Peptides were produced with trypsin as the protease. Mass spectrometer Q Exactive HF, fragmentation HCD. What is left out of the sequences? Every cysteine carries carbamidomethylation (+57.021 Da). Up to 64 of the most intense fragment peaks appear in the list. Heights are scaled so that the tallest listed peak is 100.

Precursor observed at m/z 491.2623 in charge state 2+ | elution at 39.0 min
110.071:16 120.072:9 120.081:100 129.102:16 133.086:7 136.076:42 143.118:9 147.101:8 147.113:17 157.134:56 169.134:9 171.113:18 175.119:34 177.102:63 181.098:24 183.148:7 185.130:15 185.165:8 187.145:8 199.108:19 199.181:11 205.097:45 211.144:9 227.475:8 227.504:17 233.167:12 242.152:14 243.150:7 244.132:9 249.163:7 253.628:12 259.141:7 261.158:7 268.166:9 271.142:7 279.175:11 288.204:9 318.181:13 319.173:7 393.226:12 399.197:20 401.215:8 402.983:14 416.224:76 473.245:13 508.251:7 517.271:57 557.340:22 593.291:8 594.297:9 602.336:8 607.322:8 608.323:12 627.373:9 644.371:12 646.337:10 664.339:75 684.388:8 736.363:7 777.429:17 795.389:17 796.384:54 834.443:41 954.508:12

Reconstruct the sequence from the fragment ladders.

At charge 2+, a precursor m/z of 491.2623 gives a neutral mass of 980.510 Da.

y series read C-terminus first; origin at water plus a proton (19.018):
y1 175.119: +156.101 = R
y3 319.173: +144.054 = perhaps G + S (order unknown)
y4 416.224: +97.051 = P
y5 517.271: +101.047 = T
y6 664.339: +147.068 = F
y7 777.429: +113.090 = L/I
y8 834.443: +57.014 = G
From the final y ion to the full peptide (MH+): 147.07 = F

b series, N-terminal end first, starting from the mass of a proton (1.007):
b2 205.097: +204.090 = perhaps F + G (order unknown)
b3 318.181: +113.084 = L/I

Reading, N- to C-terminus: FGLFTP<144.054>R (unresolved stretches are given as masses). L is written for L/I.

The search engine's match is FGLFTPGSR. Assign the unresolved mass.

144.054: GS, 144.053 by calculation
Calculated mass 980.508 Da; observed 980.510 Da.

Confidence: confident
Annotation: 175.12 (y1); 319.17 (y3); 416.22 (y4); 517.27 (y5); 259.14 (y5(2+)); 664.34 (y6); 777.43 (y7); 834.44 (y8); 205.10 (b2); 318.18 (b3); 399.20 (y4-NH3); 646.34 (y6-H2O); 177.10 (a2); 143.12 (GL-CO internal); 171.11 (GL internal); 181.10 (TP-H2O internal); 199.11 (TP internal); 233.17 (LF-CO internal); 261.16 (LF internal); 120.08 (immonium F)
Likely also present: ALGMVDAFR (2+), giving 185.13 (b2); 242.15 (b3); 393.23 (y3); 508.25 (y4); 607.32 (y5)